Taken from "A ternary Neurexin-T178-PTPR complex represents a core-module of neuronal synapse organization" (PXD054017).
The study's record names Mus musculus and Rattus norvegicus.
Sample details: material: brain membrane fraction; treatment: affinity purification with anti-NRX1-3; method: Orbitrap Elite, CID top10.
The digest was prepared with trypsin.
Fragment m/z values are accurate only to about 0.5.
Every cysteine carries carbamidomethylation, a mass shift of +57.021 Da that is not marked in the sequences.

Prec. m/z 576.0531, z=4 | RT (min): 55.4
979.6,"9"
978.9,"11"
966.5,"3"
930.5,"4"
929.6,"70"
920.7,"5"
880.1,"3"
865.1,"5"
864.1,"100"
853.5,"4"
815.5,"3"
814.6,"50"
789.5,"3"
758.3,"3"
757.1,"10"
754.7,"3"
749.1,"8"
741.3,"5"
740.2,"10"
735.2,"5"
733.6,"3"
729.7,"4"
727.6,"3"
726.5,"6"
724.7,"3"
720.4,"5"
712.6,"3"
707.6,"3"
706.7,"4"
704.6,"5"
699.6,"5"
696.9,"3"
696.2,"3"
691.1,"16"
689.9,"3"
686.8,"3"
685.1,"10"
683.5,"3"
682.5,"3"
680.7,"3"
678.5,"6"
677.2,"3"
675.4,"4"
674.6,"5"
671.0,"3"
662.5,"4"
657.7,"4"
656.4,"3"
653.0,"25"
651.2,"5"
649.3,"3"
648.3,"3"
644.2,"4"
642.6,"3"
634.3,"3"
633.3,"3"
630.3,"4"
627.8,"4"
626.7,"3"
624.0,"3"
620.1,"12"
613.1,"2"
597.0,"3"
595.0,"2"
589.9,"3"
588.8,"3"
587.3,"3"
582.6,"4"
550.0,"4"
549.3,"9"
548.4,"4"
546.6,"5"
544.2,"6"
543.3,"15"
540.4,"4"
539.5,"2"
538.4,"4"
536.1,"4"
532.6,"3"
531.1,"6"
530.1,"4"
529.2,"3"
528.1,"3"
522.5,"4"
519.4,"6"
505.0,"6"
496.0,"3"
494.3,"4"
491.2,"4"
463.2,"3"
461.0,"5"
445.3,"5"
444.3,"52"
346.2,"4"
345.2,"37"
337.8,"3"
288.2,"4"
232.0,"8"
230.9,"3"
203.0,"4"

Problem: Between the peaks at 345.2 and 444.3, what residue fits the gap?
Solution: Spacing 99.1 -> valine (V), residue mass 99.1.

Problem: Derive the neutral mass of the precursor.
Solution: 2300.183 Da, where the mass equals 4 times (m/z − 1.00728).

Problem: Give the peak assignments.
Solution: 232.0 -> y2, 345.2 -> y3, 444.3 -> y4, 445.3 -> y4 iso1, 543.3 -> b14 3+, 620.1 -> b16 3+, 653.0 -> b17 3+, 691.1 -> y18 3+ or b18 3+, 757.1 -> b13 2+, 814.6 -> b14 2+, 864.1 -> b15 2+, 929.6 -> b16 2+, 978.9 -> b17 2+

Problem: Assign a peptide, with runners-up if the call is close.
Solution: {"TEQYVELHKGEVVDVMVIGR": "very strong, 99%"}

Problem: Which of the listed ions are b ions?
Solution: b13, b14, b15, b16 and b17.

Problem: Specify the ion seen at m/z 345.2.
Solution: That's y3 at m/z 345.2, in other words the last 3 residues (IGR), charge 1+.

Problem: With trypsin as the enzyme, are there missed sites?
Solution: The number of missed sites is 1: after K9.

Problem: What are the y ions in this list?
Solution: y2, y3 and y4.